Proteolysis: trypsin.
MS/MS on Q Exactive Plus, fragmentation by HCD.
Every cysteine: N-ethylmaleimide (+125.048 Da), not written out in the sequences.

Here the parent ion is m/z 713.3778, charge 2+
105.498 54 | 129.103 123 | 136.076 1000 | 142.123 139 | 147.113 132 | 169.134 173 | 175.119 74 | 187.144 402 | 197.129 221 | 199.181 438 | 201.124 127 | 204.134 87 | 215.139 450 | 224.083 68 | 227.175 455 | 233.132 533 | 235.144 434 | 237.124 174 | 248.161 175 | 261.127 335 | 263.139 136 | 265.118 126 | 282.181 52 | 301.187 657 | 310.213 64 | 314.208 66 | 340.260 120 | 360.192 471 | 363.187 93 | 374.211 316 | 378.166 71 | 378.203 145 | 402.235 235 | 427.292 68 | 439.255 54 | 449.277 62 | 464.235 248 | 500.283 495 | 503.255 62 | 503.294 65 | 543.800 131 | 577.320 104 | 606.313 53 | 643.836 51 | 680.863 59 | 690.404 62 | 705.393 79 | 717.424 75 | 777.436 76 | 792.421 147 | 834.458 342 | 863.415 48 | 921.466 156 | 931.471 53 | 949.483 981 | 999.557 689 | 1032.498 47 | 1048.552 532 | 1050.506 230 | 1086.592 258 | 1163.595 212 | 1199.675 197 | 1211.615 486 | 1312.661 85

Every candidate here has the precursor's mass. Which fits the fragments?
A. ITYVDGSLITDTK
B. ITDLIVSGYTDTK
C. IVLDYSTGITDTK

A
Matched ions (b and y): 15 for A, 8 for B and 7 for C.

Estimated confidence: 99%
Fragment annotation: {"129.10": "y1-18", "136.08": "immonium Y", "147.11": "y1", "187.14": "a2", "197.13": "b2-18", "201.12": "int(SL)", "215.14": "b2", "235.14": "int(YV-28)", "237.12": "int(TY-28)", "248.16": "y2", "263.14": "int(YV)", "265.12": "int(TY)", "314.21": "int(SLI)", "360.19": "b3-18", "363.19": "y3", "378.17": "int(YVD)", "378.20": "b3", "464.24": "y4", "577.32": "y5", "606.31": "y11^2", "690.40": "y6", "777.44": "y7", "834.46": "y8", "931.47": "y9-18", "949.48": "y9", "1048.55": "y10", "1211.62": "y11", "1312.66": "y12"}
Looks chimeric with: IILSPGQTIVTQR (2+), giving y1 175.12, b2 227.18, b3 340.26, b4 427.29, y4 503.29, y6 717.42, y9 999.56, y10 1086.59, y11 1199.68